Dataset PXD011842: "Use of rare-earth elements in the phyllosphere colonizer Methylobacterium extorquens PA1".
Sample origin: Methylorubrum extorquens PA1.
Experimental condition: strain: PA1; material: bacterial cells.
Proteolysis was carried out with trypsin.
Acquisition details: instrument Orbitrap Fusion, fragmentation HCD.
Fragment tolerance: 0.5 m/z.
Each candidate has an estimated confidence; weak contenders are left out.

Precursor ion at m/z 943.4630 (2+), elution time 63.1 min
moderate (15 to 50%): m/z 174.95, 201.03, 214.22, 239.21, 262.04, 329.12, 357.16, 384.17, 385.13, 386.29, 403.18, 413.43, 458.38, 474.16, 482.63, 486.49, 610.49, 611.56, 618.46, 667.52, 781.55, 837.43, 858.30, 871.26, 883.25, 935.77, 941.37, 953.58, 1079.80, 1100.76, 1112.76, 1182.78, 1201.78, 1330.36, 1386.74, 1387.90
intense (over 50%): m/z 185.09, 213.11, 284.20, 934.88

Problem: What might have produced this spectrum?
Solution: VLAESGGATFTAYDQIDK
Probability correct: 0.99

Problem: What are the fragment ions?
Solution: 262.04 y2, 618.46 y5, 781.55 y6, 953.58 y8, 1100.76 y9, 1201.78 y10, 1386.74 y13, 837.43 y16²⁺, 213.11 b2, 284.20 b3, 413.43 b4, 486.49 y4-NH3, 667.52 b8-H2O, 185.09 a2, 934.88 p-H2O²⁺

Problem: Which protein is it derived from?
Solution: Elongation factor Tu (tuf, A0AAX3WDS1), residues 35 to 52 (not unique: other genes encoding it, 1).

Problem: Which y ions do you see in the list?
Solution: y2, y5, y6, y8, y9, y10, y13 and y16.

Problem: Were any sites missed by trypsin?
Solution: None.

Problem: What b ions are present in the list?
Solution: b2, b3 and b4.